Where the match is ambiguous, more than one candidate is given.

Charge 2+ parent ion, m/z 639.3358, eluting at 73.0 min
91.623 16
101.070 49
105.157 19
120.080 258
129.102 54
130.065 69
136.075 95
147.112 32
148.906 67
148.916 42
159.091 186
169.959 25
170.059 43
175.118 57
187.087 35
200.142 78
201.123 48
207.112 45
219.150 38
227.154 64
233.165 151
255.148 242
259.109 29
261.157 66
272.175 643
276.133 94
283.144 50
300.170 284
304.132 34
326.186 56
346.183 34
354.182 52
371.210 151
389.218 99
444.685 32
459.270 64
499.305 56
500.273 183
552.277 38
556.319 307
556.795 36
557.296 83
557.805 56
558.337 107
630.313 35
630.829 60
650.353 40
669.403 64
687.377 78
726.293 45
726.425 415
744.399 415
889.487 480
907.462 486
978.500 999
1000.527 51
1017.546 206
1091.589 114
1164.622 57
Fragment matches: y1 +R = 175.118 | y3 +NG = 346.183 | y4 +I = 459.270 | y5 +V = 558.337 | y6 +E = 687.377 | y7 +G = 744.399 | y8 +Y = 907.462 | y9 +A = 978.500 | y10 +L = 1091.589 | b2 +WL = 300.170 | b3 +A = 371.210 | a2 = 272.175 | precursor-NH3++ = 630.829 | Y immonium = 136.075 | W immonium = 159.091
Putative IDs: {"WLAYGEVINGR": 0.99}
Monoisotopic mass: 1276.6564 Da
Matched intensity: 48%
Residues the ladder does not order: N9-G10

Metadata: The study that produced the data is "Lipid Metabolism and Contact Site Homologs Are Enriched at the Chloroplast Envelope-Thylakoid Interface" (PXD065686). Sampled organism(s): Lathyrus oleraceus. Sample conditions: material: chloroplast membrane fraction; extract: sucrose gradient membrane fraction, in-gel tryptic digest. Proteins were proteolysed with trypsin. The instrument was Orbitrap Eclipse.